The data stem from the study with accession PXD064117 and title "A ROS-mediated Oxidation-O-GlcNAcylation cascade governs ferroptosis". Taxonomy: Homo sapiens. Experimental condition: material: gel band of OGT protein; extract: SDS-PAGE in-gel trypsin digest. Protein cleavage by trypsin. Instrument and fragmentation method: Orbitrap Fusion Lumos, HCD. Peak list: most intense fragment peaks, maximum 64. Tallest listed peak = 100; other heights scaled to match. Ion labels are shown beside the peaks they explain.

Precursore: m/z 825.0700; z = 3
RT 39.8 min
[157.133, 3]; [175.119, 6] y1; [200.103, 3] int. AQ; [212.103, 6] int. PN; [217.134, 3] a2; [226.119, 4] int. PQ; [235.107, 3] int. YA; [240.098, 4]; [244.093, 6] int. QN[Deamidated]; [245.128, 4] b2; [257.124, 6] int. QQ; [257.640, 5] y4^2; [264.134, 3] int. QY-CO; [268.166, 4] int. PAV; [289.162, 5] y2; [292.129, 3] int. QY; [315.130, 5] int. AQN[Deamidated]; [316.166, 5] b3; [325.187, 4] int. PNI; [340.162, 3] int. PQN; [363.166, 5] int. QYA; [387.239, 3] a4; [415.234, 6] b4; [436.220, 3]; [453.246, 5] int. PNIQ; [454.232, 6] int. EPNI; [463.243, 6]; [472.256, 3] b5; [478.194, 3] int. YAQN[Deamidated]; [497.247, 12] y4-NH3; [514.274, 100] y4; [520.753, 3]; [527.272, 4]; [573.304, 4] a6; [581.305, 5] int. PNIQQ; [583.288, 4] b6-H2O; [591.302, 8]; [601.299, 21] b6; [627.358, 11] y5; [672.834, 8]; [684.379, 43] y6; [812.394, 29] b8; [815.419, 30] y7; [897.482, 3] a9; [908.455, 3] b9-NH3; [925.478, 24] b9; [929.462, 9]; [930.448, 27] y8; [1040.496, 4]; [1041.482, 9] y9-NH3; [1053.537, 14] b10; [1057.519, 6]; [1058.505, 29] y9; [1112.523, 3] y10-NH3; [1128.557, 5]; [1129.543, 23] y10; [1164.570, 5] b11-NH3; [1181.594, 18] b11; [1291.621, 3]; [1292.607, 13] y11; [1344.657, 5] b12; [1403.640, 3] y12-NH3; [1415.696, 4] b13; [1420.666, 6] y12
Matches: {"FPAVGEPNIQQYAQN[Deamidated]MGLPQNR": "90%", "FPAVGEPNIQQYAQ[Deamidated]NMGLPQNR": "5%"}
Too few site-determining ions to place the modification firmly.
Mods: deamidation on N15; Calculated monoisotopic mass: 2472.1856 Da; Precursor error: +1.0 ppm; Matched intensity: 89%; Bonds covered: 18 of 21; Protein match: UDP-N-acetylglucosamine--peptide N-acetylglucosaminyltransferase 110 kDa subunit (OGT, O15294); Taxon: Homo sapiens; Precursor neutral mass: 2472.188 Da; Residues the ladder does not order: F1-P2, P7-N8, P19-Q20